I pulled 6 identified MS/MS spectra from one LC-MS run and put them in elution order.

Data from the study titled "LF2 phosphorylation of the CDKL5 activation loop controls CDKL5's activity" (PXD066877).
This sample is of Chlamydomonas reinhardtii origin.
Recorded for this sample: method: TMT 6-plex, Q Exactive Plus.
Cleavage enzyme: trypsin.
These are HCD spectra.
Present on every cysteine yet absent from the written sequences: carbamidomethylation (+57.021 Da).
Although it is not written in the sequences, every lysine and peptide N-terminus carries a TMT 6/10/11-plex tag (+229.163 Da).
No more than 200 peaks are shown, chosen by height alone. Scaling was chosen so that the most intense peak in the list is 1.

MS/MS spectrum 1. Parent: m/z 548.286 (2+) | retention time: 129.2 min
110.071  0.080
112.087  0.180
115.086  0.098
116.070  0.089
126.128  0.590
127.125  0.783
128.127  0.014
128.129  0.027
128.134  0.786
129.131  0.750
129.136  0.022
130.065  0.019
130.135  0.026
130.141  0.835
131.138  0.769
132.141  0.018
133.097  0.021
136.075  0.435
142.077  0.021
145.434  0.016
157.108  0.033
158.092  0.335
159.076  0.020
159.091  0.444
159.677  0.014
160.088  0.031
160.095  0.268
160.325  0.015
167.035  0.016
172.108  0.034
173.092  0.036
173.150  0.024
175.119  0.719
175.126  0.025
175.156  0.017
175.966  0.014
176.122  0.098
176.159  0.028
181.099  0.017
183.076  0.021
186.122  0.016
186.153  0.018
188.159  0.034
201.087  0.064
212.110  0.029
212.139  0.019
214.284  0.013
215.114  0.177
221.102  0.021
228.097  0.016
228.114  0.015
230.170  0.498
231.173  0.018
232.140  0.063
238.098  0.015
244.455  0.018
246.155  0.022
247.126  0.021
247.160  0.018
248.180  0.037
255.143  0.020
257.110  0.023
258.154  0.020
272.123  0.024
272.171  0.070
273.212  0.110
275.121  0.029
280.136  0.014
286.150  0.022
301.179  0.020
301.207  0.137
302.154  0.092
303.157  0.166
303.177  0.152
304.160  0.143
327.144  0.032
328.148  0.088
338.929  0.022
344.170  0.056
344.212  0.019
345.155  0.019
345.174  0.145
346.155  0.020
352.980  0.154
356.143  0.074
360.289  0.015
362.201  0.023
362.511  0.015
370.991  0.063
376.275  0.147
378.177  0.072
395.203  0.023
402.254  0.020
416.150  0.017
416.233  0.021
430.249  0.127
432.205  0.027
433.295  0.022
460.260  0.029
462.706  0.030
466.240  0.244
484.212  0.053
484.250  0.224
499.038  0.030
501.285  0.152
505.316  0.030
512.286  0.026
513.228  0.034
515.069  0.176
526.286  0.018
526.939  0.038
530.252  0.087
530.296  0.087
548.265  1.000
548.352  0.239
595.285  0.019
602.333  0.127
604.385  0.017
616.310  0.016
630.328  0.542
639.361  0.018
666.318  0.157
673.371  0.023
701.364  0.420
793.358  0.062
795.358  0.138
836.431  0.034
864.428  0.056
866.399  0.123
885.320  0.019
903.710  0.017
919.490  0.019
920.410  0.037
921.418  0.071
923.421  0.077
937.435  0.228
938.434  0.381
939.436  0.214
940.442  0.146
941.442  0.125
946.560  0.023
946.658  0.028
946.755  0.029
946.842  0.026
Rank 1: AEAEAYGR [high]
Chemical formula: C44[13C]4H75N12[15N]O16
Observed mass: 1094.557 Da
Assigned peaks:
ion	m/z
reporter ion	130.141
reporter ion	128.134
reporter ion	127.125
reporter ion	131.138
reporter ion	129.131
y1	175.119
reporter ion	126.128
b4	630.328
cleaved tag	230.170
imm. Y	136.075
b5	701.364
y1-NH3	158.092
y4	466.240
imm. R-NH3	112.087
y2-NH3	215.114
y6	666.318
b3	501.285
y7	795.358
b1	301.207
a4	602.333
b2	430.249
a1	273.212
y3-NH3	378.177
internal-EA	201.087
y2	232.140
b6	864.428
internal-EA-CO	173.092
a6	836.431
y1-H2O	157.108
reporter ion	128.129
reporter ion	130.135
internal-AEA	272.123
y3	395.203
a5	673.371
reporter ion	129.136
internal-EA-H2O	183.076
a2	402.254
y5	595.285
cleaved tag iso1	231.173
reporter ion iso1	132.141
reporter ion	128.127

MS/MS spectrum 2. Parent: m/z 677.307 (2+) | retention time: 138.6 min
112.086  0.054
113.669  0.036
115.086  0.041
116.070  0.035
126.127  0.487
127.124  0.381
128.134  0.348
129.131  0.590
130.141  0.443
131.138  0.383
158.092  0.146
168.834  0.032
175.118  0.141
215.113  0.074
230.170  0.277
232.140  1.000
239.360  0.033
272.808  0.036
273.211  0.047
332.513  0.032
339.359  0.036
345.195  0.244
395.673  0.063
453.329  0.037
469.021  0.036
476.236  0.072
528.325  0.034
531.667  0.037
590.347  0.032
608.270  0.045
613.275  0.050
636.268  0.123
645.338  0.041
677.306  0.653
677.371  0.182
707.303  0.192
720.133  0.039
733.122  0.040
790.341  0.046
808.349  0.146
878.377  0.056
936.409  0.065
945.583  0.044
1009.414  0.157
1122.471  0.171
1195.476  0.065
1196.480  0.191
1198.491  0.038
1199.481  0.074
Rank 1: DMCATAGADGR [high]
Chemical formula: C49[13C]4H89N16[15N]O20S2
Observed mass: 1352.599 Da
Assigned peaks:
ion	m/z
y2	232.140
p^2	677.306
reporter ion	129.131
reporter ion	126.127
reporter ion	130.141
reporter ion	131.138
reporter ion	127.124
reporter ion	128.134
cleaved tag	230.170
b1	345.195
b4	707.303
b9	1122.471
y10	1009.414
b5	808.349
y1-NH3	158.092
y1	175.118
b3	636.268
y2-NH3	215.113
b2	476.236
b7	936.409
y9	878.377
imm. R-NH3	112.086
b5-H2O	790.341
a3	608.270

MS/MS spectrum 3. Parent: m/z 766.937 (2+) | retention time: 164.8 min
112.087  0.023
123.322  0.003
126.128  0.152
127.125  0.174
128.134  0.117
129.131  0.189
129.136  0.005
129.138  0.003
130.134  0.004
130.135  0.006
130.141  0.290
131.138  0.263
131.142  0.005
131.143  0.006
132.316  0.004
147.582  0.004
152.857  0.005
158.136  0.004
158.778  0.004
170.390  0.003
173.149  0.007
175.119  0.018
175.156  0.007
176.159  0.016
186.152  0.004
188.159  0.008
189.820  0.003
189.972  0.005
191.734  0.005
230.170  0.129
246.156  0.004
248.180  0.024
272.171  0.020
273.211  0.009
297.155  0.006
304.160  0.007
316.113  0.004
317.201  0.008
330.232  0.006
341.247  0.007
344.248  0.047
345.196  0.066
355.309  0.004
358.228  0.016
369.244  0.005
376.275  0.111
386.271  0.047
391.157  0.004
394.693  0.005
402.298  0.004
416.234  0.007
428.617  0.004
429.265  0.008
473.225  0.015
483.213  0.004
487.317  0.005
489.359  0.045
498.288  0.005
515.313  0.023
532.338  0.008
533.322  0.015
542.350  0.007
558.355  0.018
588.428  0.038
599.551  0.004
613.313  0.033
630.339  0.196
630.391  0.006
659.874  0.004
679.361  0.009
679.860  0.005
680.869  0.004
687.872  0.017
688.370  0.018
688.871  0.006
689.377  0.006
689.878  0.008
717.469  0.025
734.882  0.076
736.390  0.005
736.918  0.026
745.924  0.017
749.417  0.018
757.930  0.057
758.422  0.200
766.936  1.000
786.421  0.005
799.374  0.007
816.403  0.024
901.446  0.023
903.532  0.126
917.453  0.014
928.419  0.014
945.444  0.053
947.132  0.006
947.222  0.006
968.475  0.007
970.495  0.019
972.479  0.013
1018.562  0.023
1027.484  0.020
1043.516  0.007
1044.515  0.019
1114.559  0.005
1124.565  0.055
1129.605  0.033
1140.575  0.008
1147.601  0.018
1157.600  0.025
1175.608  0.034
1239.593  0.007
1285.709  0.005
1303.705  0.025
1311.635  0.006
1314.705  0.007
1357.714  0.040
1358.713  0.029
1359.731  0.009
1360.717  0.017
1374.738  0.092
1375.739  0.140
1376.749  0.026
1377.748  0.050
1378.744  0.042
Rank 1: REDGEEVIK [high]
Chemical formula: C60[13C]8H115N15[15N]2O22
Observed mass: 1531.859 Da
Assigned peaks:
ion	m/z
p^2	766.936
reporter ion	130.141
reporter ion	131.138
p-NH3^2	758.422
b3	630.339
reporter ion	129.131
reporter ion	127.125
reporter ion	126.128
cleaved tag	230.170
y6	903.532
reporter ion	128.134
y1	376.275
p-H2O^2	757.930
b6	945.444
b1	386.271
y2	489.359
y3	588.428
b3-NH3	613.313
a8	1129.605
y4	717.469
b8	1157.600
b5	816.403
b2	515.313
imm. R-NH3	112.087
y7	1018.562
b7-NH3	1027.484
b7	1044.515
y8	1147.601
b6^2	473.225
a6	917.453
b6-NH3	928.419
b8-NH3	1140.575
b5-NH3	799.374
reporter ion	130.135
reporter ion	131.143
reporter ion	129.136
b2-NH3	498.288
a2	487.317
reporter ion	131.142
reporter ion	130.134
internal-GEE	316.113
reporter ion	129.138

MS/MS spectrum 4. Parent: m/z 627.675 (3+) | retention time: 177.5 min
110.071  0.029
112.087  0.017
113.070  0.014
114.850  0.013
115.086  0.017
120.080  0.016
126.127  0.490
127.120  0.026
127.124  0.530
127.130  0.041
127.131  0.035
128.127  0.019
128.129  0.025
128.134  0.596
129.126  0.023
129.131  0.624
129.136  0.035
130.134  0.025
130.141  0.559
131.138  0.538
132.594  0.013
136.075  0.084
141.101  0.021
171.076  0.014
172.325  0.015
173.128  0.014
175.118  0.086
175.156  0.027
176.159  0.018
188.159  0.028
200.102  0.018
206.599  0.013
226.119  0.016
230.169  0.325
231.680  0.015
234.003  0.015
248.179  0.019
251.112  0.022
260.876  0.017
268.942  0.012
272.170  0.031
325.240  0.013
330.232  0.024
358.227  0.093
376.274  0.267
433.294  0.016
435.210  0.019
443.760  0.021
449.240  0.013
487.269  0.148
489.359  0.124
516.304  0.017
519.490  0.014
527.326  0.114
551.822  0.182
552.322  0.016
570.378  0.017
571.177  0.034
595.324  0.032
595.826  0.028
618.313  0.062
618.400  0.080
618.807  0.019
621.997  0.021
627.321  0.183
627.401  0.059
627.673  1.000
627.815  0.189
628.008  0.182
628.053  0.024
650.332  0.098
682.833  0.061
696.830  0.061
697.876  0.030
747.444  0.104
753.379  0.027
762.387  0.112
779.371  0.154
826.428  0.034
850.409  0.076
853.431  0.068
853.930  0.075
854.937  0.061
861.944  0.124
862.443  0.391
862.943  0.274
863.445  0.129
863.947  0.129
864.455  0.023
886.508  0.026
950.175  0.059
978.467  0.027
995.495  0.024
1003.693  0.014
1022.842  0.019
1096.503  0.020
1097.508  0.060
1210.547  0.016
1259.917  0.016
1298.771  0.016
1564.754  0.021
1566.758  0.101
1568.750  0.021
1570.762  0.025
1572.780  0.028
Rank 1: QEYEAQREEIK [high]
Chemical formula: C76[13C]8H135N19[15N]2O27
Observed mass: 1880.003 Da
Assigned peaks:
ion	m/z
p^3	627.673
reporter ion	129.131
reporter ion	128.134
reporter ion	130.141
reporter ion	131.138
reporter ion	127.124
reporter ion	126.127
cleaved tag	230.169
y1	376.274
p^3 iso1	628.008
y7^2	551.822
b4	779.371
b2	487.269
y2	489.359
y4	747.444
b3	650.332
b1	358.227
imm. Y	136.075
y3	618.400
b5	850.409
b9^2	696.830
reporter ion	127.130
reporter ion	129.136
reporter ion	127.131
y9^2	697.876
b10^2	753.379
b6	978.467
y5-NH3	886.508
reporter ion	127.120
reporter ion	128.129
reporter ion	130.134
a1	330.232
reporter ion	129.126
p-NH3^3	621.997
y5-NH3^2	443.760
reporter ion	128.127
internal-AQ	200.102
imm. R-NH3	112.087
y6^2	516.304
y7^2 iso1	552.322

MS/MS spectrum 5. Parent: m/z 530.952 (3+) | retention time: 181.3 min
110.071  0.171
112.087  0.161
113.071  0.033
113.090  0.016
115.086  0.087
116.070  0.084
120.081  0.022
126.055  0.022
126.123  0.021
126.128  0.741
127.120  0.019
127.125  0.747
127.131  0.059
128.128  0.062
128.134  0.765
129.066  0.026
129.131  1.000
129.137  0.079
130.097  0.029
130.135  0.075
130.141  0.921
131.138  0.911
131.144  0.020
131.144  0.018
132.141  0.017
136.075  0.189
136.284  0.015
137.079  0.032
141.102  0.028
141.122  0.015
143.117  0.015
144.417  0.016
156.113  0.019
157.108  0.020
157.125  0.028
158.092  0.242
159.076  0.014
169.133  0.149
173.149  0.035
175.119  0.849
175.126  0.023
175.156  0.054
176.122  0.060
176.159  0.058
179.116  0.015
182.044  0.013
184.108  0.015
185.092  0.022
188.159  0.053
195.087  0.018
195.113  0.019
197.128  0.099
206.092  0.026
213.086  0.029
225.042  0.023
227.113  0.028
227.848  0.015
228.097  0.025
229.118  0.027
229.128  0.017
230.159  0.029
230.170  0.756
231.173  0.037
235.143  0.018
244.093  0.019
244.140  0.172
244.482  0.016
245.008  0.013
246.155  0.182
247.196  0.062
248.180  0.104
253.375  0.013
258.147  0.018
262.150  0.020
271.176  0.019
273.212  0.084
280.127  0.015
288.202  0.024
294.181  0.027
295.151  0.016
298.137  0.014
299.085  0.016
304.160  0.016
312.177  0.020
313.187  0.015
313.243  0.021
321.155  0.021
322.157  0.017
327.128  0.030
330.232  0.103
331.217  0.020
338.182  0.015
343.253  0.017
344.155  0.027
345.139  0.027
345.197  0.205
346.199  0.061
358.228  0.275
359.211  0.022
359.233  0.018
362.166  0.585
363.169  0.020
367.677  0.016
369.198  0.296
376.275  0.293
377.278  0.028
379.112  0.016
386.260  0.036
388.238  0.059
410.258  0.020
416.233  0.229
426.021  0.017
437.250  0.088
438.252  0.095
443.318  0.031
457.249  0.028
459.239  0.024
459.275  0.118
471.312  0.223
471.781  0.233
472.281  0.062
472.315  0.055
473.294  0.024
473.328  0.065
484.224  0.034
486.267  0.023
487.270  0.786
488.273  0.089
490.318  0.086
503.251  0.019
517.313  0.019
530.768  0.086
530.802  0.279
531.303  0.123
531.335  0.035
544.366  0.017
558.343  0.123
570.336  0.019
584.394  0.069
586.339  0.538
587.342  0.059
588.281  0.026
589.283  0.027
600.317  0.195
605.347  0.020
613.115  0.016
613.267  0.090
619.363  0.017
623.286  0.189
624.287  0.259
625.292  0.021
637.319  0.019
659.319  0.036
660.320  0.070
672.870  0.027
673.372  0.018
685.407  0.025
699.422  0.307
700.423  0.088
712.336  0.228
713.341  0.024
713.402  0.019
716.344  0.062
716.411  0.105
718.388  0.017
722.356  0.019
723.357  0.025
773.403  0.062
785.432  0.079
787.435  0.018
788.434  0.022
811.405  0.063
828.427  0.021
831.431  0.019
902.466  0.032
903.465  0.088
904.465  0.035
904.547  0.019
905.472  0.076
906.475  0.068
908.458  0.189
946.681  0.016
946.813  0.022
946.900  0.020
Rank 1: DAAVPPVVEDGHR [high]
Chemical formula: C66[13C]4H112N19[15N]O22
Observed mass: 1589.834 Da
Assigned peaks:
ion	m/z
reporter ion	129.131
reporter ion	130.141
reporter ion	131.138
y1	175.119
b3	487.270
reporter ion	128.134
cleaved tag	230.170
reporter ion	127.125
reporter ion	126.128
b4	586.339
y3	369.198
y1-NH3	158.092
b2	416.233
y6	712.336
b1	345.197
y8	908.458
imm. H	110.071
imm. R-NH3	112.087
a4	558.343
a3	459.275
y5	613.267
b3 iso1	488.273
reporter ion	129.137
reporter ion	130.135
y7	811.405
reporter ion	128.128
b1 iso1	346.199
y1 iso1	176.122
b4 iso1	587.342
reporter ion	127.131
a2	388.238
cleaved tag iso1	231.173
y4	484.224
internal-VPP	294.181
y6 iso1	713.341
reporter ion	126.123
reporter ion	131.144
y2	312.177
y1-H2O	157.108
internal-PPVVED	637.319
reporter ion	127.120
reporter ion	131.144
reporter ion iso1	132.141
imm. R-NH3 iso1	113.090
y2-NH3	295.151

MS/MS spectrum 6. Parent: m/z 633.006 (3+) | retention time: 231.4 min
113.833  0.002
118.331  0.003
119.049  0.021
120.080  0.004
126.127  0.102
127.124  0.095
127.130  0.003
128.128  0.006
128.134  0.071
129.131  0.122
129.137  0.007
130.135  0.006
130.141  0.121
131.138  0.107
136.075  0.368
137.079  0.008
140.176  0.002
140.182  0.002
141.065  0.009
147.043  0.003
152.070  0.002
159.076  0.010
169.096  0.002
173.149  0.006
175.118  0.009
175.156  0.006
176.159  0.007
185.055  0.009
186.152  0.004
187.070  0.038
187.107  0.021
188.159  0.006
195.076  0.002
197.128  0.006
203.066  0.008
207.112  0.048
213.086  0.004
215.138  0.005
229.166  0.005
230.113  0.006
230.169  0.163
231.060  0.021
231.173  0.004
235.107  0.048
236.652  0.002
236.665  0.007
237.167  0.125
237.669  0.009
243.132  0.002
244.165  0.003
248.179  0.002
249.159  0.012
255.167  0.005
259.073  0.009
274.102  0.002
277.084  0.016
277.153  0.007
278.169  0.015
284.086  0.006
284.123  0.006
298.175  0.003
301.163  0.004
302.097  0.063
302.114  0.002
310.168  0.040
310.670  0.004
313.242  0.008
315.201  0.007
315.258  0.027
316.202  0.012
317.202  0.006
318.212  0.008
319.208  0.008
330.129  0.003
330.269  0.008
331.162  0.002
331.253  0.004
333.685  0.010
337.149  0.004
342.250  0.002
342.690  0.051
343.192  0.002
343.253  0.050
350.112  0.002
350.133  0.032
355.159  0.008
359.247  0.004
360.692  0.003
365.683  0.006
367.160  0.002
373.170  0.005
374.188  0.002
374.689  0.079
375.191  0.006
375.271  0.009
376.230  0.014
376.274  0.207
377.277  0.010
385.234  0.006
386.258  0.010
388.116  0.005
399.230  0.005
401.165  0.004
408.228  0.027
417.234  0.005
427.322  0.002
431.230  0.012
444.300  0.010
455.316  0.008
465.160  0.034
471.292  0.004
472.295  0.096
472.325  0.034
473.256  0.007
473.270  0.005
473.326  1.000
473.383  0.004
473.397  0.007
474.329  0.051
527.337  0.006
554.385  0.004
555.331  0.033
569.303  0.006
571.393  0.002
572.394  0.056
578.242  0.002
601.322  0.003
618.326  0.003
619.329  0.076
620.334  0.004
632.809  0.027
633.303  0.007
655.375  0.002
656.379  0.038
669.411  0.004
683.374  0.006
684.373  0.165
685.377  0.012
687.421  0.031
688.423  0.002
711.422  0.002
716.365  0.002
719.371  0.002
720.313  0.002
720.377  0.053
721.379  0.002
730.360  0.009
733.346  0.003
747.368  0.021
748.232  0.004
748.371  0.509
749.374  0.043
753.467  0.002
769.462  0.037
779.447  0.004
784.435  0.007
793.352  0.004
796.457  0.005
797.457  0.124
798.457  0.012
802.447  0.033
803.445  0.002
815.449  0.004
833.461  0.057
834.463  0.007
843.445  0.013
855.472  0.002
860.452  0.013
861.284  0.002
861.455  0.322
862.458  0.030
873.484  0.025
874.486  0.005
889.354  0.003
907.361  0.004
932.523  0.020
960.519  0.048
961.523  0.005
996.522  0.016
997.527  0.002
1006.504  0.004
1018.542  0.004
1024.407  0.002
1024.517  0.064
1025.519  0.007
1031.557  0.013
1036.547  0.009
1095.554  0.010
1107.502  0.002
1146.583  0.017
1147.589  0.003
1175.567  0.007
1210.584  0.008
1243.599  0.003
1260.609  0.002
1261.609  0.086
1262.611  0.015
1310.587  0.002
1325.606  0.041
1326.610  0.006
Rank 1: IEM[Oxidation]ELYADDVPK [high]
Chemical formula: C79[13C]8H139N15[15N]2O27S
Observed mass: 1895.996 Da
Assigned peaks:
ion	m/z
y2	473.326
b4	748.371
imm. Y	136.075
b5	861.455
y1	376.274
b4-CH4SO	684.373
cleaved tag	230.169
y2^2	237.167
b5-CH4SO	797.457
reporter ion	129.131
reporter ion	130.141
reporter ion	131.138
reporter ion	126.127
b2	472.295
reporter ion	127.124
b9-CH4SO	1261.609
b3	619.329
reporter ion	128.134
b6	1024.517
internal-ADD	302.097
a5	833.461
y3	572.394
a4	720.377
y2 iso1	474.329
b1	343.253
internal-YA	235.107
b6-CH4SO	960.519
internal-YA-CO	207.112
b4 iso1	749.374
b9	1325.606
internal-AD	187.070
internal-YADD	465.160
b3-CH4SO	555.331
y5	802.447
internal-YAD	350.133
y4	687.421
b5 iso1	862.458
a1	315.258
y6	873.484
internal-DD	231.060
b8-CH4SO	1146.583
a6	996.522
internal-EM[Oxidation]	277.084
b9-CH4SO iso1	1262.611
b7-CH4SO	1031.557
b5-H2O	843.445
b4-CH4SO iso1	685.377
b5-CH4SO iso1	798.457
internal-LY-CO	249.159
internal-AD-CO	159.076
a2	444.300
y1 iso1	377.277
b7	1095.554
internal-EM[Oxidation]-H2O	259.073
b4-H2O	730.360
y7	1036.547
y2^2 iso1	237.669
y2-H2O	455.316
internal-DD-CO	203.066
imm. Y iso1	137.079
b8	1210.584
internal-LY	277.153
a5 iso1	834.463
b6 iso1	1025.519
y5-H2O	784.435
reporter ion	129.137
internal-VP	197.128
b9 iso1	1326.610
reporter ion	128.128
reporter ion	130.135
b6-CH4SO iso1	961.523
internal-EL-CO	215.138
y6 iso1	874.486
y3-H2O	554.385
b3 iso1	620.334
b6-H2O	1006.504
y1-NH3	359.247
y7-H2O	1018.542
cleaved tag iso1	231.173
internal-ADDV	401.165
y4-H2O	669.411
internal-DDV	330.129
b8-CH4SO iso1	1147.589
reporter ion	127.130
b3-H2O	601.322
a4 iso1	721.379
a6 iso1	997.527
y6-H2O	855.472
y5 iso1	803.445
internal-EL	243.132
y4 iso1	688.423